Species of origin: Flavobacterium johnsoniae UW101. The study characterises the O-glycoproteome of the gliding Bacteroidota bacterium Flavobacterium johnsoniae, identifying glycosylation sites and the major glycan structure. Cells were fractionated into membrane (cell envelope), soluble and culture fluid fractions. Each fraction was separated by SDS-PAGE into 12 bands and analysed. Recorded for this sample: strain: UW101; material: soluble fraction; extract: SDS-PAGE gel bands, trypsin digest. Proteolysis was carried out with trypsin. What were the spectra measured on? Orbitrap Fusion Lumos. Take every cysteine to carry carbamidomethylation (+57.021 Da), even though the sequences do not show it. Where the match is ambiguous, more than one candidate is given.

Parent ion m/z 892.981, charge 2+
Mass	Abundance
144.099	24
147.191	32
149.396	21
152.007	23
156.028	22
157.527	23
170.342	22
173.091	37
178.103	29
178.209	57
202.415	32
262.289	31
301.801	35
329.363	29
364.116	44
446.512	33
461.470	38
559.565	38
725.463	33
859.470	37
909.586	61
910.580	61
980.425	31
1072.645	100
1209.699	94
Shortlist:
1) M[+15.9949]TDIVHYALPLGILGR [0.90]
Matched intensity: 34% | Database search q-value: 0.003 | Protein: Ligand-binding SRPBCC domain-containing protein (Fjoh_0060, A5FNX5) | Protein positions: 110-125 | Taxon: Flavobacterium johnsoniae | Observed mass: 1783.947 Da | Residues the ladder does not order: M1-D3, I4-V5, A8-L9, P10-R16
Annotated peaks: 725.46 y7, 909.59 y9, 1072.65 y10, 1209.70 y11, 364.12 b3